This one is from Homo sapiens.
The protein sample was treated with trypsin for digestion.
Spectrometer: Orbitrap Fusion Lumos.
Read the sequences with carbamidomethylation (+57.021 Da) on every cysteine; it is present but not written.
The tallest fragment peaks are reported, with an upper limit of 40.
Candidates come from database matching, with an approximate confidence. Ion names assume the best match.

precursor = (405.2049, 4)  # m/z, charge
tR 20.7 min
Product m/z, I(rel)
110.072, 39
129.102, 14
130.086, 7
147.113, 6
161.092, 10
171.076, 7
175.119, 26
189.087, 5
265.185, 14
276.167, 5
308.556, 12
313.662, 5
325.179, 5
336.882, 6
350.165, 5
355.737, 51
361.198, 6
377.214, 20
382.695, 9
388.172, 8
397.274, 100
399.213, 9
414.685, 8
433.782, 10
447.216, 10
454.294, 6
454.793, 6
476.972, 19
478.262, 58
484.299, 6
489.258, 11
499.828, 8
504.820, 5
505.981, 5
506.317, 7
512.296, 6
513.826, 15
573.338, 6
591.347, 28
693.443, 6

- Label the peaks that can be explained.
  175.12 [y1 +R] | 361.20 [y2 +W] | 489.26 [y3 +Q] | 313.66 [y4++ +H] | 399.21 [b3 +RNQ] | 512.30 [b4 +L] | 325.18 [b5++ +H] | 382.70 [b6++ +D] | 447.22 [b7++ +E] | 484.30 [a4] | 110.07 [H immonium]

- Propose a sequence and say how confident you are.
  {"RNQLHDEVHQWR": "99%"}

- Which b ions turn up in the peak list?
  b3, b4, b5, b6 and b7.

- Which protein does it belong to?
  Neuroendocrine convertase 2 (PCSK2, P16519), residues 419 to 430.